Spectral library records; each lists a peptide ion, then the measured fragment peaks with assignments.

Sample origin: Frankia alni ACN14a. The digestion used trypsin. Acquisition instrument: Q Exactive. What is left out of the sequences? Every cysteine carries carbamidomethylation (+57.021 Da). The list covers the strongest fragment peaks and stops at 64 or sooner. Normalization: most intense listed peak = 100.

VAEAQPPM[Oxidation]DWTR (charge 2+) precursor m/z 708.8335
101.072 7 imm(Q)
110.072 6
120.081 4
129.066 5
129.102 7
130.065 2
136.076 4
143.118 24 a2
155.082 3
157.133 5
171.113 58 b2
173.092 8 int(AE-CO)
175.119 22 y1
183.076 9 int(AE-H2O)
185.165 2
200.103 15 int(AQ)
201.087 20 int(AE)
201.123 4
218.113 2
228.134 4
270.181 2
272.124 12 int(AEA)
272.157 2 a3
282.145 2 b3-H2O
299.171 5
300.155 27 b3
311.134 12 int(EAQ-H2O)
311.171 2
329.146 10 int(EAQ)
331.219 7
371.191 20 b4
375.234 4
388.217 10
400.176 7
402.198 6
410.204 2
411.185 6 y6^2
427.711 10 y7-CH4SO^2
454.229 4
459.711 34 y7^2
462.244 12 y3
499.249 7 b5
514.735 6 y8-H2O^2
574.337 7
602.299 3
691.344 4
744.431 5
757.370 8
821.359 13 y6
831.458 5
837.396 2
854.416 72 y7-CH4SO
900.410 2 y7-H2O
918.411 100 y7
965.451 5
982.478 7 y8-CH4SO
1029.451 4 y8-NH3
1030.477 2
1046.541 12
1047.528 5
1053.508 6 y9-CH4SO
1117.508 6 y9
1147.611 9
1182.565 2
Confidence: very high, 99%

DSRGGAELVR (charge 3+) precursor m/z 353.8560
74.061 19
84.045 28 imm(E-H2O)
84.081 15
86.097 69 imm(L/I)
88.040 15 a1
102.055 46 imm(E)
103.076 11
104.053 14
110.072 7
112.087 17 imm(R-NH3)
115.087 11
116.071 7
120.081 20
129.066 8
129.103 23
130.050 10
130.065 6
130.086 8
136.076 7
147.113 14
155.081 16
157.133 13
158.093 18 y1-NH3
159.091 12
169.134 9
171.077 15
173.092 30
175.119 100 y1
189.087 15
194.139 7 y3^2
197.129 17
199.181 9
201.087 17
217.082 15
231.113 7
246.156 46
248.161 8
249.625 7
257.160 14 y2-NH3
258.629 16
274.187 54 y2
305.185 13
322.187 35
324.181 8
345.190 28
361.185 10
385.221 23
387.272 63 y3
389.240 11
416.228 7
472.766 8 y9^2
473.203 14
480.221 9
491.262 26
498.306 19 y4-H2O
508.250 22
516.238 17
516.330 16
532.292 7
544.248 30 b6
550.304 9
606.285 16
637.295 6
673.290 17 b7
Confidence: very high, 99%

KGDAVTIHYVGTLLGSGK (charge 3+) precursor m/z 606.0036
129.102 64 y1-H2O
130.086 9 y1-NH3
136.076 51 imm(Y)
147.113 16 y1
175.118 6
186.124 13 b2
204.134 29 y2
235.144 9
244.093 8 int(GDA)
251.149 6 int(IH)
254.149 7
273.133 6 int(HY-CO)
291.167 21 y3
301.129 9 int(HY)
330.178 5 y4-H2O
348.188 48 y4
352.197 7 int(TIH)
397.729 13
403.214 21 b8-NH3^2
411.727 100 b8^2
443.261 7 y5-H2O
461.273 27 y5
471.253 13 b5
479.261 10
484.747 6 b9-NH3^2
493.258 34 b9^2
529.297 6
537.268 6
542.793 7 b10^2
554.292 7 b6-H2O
566.311 26 y11^2
571.304 7 b11^2
572.304 13 b6
574.365 11
600.000 7 p-H2O^3
600.329 17 p-NH3^3
604.318 9
612.826 17 b12-H2O^2
621.831 11 b12^2
650.350 8
657.397 11 y7-H2O
667.372 16 b7-H2O
668.365 11 b7-NH3
673.375 6 y13^2
675.405 11 y7
685.387 85 b7
702.388 10
714.414 7 y8-H2O
732.424 77 y8
758.424 9 y15^2
813.478 6 y9-H2O
815.470 10
816.468 15
822.448 33 b8
831.495 71 y9
835.952 6
844.456 29 y17^2
857.416 6
899.427 7
900.428 7
976.543 7 y10-H2O
994.557 61 y10
999.501 7
1131.620 20 y11
Confidence: very high, 99%

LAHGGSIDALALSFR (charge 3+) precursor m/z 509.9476
110.072 19 imm(H)
120.081 20 imm(F)
129.102 18
136.076 17
143.118 7
147.113 7
155.081 11
157.134 20 a2
158.092 8 y1-NH3
173.129 14 int(SI-CO)
175.119 40 y1
185.128 15 b2
187.071 9 int(DA)
187.108 8
197.129 25
201.123 9 int(SI)
207.112 7 int(SF-CO)
229.117 7 int(ID)
235.107 10 int(SF)
249.123 7
260.198 8
268.166 9
304.680 11
322.187 16 b3
331.209 10
331.704 11
345.702 10
367.224 8
376.191 10 b8^2
381.191 7
392.194 7 y3-NH3
397.247 6
398.204 9
402.246 22
403.213 51
409.219 46 y3
438.750 20
467.187 14
496.273 8
504.298 7 y4-H2O
505.253 8 b6-H2O
522.304 69 y4
531.289 41
578.259 8
593.341 100 y5
595.278 23
618.336 7 b7-H2O
630.358 23
636.334 8
636.826 7
638.288 10
672.373 12
706.425 17 y6
709.321 9
751.374 34 b8
753.395 9
777.475 7
786.322 7
794.417 9 a9
795.407 13
804.400 7 b9-H2O
805.415 22
822.410 58 b9
935.497 8 b10
Confidence: very high, 99%

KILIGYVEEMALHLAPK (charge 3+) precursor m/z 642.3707
136.076 67 imm(Y)
141.103 13 int(AP-CO)
143.118 21 int(IG-CO)
147.113 24 y1
169.097 13 int(AP)
171.113 34 int(IG)
175.119 27
193.097 13 int(GY-CO)
197.165 65
199.180 63 int(IL-CO)
201.123 27 int(VE-CO)
221.092 21 int(GY)
226.155 21 y2-H2O
227.176 41 int(IL)
229.118 24 int(VE)
242.186 14 b2
244.166 100 y2
251.150 16 int(LH)
283.176 14 y5^2
284.197 61 int(LIG)
304.178 14
315.203 39 y3
320.160 15 int(GYV)
322.187 32 int(ALH)
334.176 19 int(IGY)
337.258 13 b3-H2O
355.270 14 b3
419.264 13
428.288 23 y4
433.245 13 int(IGYV)
435.273 23 int(ALHL)
440.358 14 a4
447.261 14 int(LIGY)
468.352 14 b4
506.317 22
525.375 15 b5
565.347 47 y5
637.352 20
678.431 35 y6
684.405 94
688.440 53 b6
704.393 17
729.372 15 y13^2
749.474 48
766.390 17
787.516 25
798.450 22
799.439 23
804.444 16
824.401 15
880.506 44 y8
886.463 57
895.431 22
905.480 13
916.553 19 b8
999.548 29
1009.549 45 y9
1045.593 29 b9
1138.592 61 y10
1143.543 15
1214.601 20
1237.659 22 y11
1360.754 15 b12
1457.737 18 y13
Confidence: very high, 99%

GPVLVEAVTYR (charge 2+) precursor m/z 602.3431
84.045 10 imm(E-H2O)
84.082 13
86.097 100 imm(L/I)
102.055 15 imm(E)
110.072 26
120.081 94
127.087 28 a2
129.102 22
136.076 42 imm(Y)
143.081 9
143.118 11
155.082 75 b2
157.134 22
159.092 7
169.134 19
173.093 11
175.119 56 y1
185.129 19
185.166 16
187.144 19
191.118 50
197.128 11
199.181 17
201.088 22
201.123 11
213.160 9
219.114 84
226.155 24 a3
227.176 8
247.111 8
249.160 22
254.150 54 b3
272.125 26
277.155 14
288.204 19
290.150 24
322.212 7
339.239 18 a4
367.238 12 b4
402.246 7
419.193 7
439.230 7 y3
461.265 7
530.309 16
538.300 11 y4
609.335 25 y5
618.322 13
671.383 9
714.429 36
719.369 10
720.368 13 y6-H2O
738.378 57 y6
758.351 11
785.466 48
829.394 14
837.447 64 y7
914.509 30
928.460 9
950.530 47 y8
956.541 7
978.484 7
985.542 42
1049.601 10 y9
1056.580 8
Confidence: very high, 99%